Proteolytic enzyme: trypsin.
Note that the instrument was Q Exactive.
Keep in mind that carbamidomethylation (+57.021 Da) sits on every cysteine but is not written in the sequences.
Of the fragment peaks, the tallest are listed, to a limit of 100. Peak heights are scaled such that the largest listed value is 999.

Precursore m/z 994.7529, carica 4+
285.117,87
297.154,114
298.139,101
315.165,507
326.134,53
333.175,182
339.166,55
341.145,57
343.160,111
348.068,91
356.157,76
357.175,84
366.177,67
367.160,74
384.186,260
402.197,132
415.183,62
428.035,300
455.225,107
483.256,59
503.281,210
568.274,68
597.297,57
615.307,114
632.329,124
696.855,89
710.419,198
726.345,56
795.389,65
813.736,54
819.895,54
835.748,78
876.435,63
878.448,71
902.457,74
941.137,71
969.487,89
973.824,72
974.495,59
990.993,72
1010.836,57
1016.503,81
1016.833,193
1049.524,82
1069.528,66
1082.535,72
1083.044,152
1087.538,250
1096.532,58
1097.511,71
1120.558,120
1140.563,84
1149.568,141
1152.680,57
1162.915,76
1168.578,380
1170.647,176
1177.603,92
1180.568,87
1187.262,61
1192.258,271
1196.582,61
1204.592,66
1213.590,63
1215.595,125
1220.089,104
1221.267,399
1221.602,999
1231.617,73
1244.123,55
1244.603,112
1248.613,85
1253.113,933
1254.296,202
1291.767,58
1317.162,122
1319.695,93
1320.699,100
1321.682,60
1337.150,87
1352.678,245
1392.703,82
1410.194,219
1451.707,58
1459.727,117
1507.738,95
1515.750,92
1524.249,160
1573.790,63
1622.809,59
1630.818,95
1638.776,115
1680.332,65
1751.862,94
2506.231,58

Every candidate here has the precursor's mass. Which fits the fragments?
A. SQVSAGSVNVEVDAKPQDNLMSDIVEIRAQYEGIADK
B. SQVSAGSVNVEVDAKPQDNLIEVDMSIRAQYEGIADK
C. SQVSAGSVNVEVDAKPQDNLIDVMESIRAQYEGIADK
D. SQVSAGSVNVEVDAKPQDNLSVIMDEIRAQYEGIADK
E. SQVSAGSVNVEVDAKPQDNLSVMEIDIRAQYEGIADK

Option D. Matched b and y ions per candidate: 32 for A, 30 for B, 30 for C, 37 for D and 32 for E.

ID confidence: 0.90
Assigned peaks:
297.154: b3-H2O
298.139: b3-NH3
315.165: b3
333.175: y3
341.145: PQD internal
343.160: NVE internal
357.175: GIAD internal
384.186: b4-H2O
402.197: b4
415.183: EVDA internal
455.225: b5-H2O
503.281: y5
568.274: PQDNL internal
615.307: y6-NH3
632.329: y6
696.855: y12++
795.389: y7
819.895: y14++
835.748: y22+++
876.435: y15++
878.448: y23+++
969.487: y17++
1016.503: y27+++
1016.833: y27+++ M+1
1049.524: y28+++
1083.044: y19++
1087.538: y29+++
1120.558: y30+++
1140.563: y20++
1149.568: y31+++
1168.578: y32+++
1192.258: y33+++
1204.592: y21++
1221.267: y34+++
1221.602: y34+++ M+1
1244.123: y22-H2O++
1244.603: y22-NH3++
1253.113: y22++
1254.296: y35+++
1317.162: y23++
1352.678: y24++
1392.703: y12
1410.194: y25++
1459.727: y26++
1507.738: y13
1515.750: y27-NH3++
1524.249: y27++
1573.790: y28++
1630.818: y29++
1638.776: y14
1680.332: y30++
1751.862: y15